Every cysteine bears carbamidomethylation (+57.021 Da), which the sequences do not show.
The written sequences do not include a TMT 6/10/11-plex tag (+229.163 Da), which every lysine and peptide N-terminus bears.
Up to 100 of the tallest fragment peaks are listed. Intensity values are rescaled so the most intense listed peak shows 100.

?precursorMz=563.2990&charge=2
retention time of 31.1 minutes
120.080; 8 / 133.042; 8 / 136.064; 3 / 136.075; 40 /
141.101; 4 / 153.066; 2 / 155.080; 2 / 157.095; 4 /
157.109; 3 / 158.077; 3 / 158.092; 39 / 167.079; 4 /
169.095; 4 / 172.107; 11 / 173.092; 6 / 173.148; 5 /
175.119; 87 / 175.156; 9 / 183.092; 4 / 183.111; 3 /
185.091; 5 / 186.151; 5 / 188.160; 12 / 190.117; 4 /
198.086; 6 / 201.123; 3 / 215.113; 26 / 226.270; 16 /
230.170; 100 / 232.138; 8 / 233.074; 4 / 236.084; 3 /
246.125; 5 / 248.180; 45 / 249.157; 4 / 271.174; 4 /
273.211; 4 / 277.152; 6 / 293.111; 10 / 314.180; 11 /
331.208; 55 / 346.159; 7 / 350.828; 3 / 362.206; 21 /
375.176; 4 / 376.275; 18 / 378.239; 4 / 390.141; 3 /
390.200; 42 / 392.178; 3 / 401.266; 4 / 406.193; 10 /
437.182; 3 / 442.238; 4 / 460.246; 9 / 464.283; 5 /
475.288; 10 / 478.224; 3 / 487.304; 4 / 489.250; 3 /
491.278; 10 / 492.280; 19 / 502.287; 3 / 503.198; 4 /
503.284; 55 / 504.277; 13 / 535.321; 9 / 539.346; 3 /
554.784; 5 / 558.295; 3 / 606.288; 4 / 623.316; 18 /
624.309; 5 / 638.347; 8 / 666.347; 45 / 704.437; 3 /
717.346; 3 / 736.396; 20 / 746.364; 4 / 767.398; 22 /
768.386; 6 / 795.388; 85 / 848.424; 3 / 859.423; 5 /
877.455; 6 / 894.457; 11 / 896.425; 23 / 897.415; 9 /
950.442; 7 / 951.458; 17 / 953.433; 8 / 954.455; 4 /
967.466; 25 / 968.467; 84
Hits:
1) CLYEVGR [99%]
Modified residues: only the fixed ones; Elemental formula: C46[13C]4H81N12[15N]O14S; Error: -1.5 ppm; Bond coverage: 6 of 6; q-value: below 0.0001; From protein: ATPase family AAA domain-containing protein 5 (ATAD5, Q96QE3); Neutral mass: 1124.583 Da; Residues the ladder does not order: none
Explained peaks:
133.042	Imm-C(cam)
136.075	Imm-Y
157.095	internal VG
157.109	y1-18
158.092	y1-17
175.119	y1
215.113	y2-17
230.170	cleaved tag
232.138	y2
249.157	internal LY-28
277.152	internal LY
293.111	internal YE
314.180	y3-17
331.208	y3
362.206	a1
390.200	b1
392.178	internal YEV
406.193	internal LYE
442.238	y4-18
460.246	y4
475.288	a2
503.284	b2
554.784	p-17^2
606.288	y5-17
623.316	y5
638.347	a3
666.347	b3
736.396	y6
767.398	a4
795.388	b4
894.457	b5

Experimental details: Biological source: Homo sapiens. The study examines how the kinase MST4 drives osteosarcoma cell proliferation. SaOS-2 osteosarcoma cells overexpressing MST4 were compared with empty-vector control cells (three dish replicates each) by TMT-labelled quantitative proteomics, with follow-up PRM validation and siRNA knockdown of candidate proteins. The digestion used trypsin. The mass spectrometer used was Orbitrap Fusion, with HCD as the fragmentation method.